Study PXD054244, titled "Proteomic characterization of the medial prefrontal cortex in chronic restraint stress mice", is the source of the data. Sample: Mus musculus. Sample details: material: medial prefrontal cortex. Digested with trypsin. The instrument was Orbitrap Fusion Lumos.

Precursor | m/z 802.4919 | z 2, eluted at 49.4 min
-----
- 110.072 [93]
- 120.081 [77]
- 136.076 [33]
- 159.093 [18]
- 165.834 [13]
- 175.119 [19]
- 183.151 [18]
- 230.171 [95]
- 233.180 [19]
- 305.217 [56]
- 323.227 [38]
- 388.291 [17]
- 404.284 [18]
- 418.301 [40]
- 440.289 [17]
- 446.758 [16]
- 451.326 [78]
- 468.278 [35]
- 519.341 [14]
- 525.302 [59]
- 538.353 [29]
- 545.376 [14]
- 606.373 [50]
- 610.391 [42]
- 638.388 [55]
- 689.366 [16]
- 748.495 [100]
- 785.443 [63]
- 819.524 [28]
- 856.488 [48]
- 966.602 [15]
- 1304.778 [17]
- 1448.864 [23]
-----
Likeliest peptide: (+304.21)-YGIFAPLSK(+304.21) (99%)
PTMs: a TMTpro tag on the N-terminus and a TMTpro tag on K9
Chemical formula: C65[13C]14H124N12[15N]4O18
Calculated mass: 1602.9631 Da
Explained intensity: 58%
Bond coverage: 7 of 8
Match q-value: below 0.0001
Taxon: Mus musculus
Precursor neutral mass: 1602.969 Da
Residues whose order the peaks leave open: P6-L7
Fragment annotation: 451.326 -> y1, 538.353 -> y2, 748.495 -> y4, 819.524 -> y5, 966.602 -> y6, 468.278 -> b1, 525.302 -> b2, 638.388 -> b3, 785.443 -> b4, 856.488 -> b5, 440.289 -> a1, 610.391 -> a3, 120.081 -> F immonium, 136.076 -> Y immonium, 305.217 -> whole tag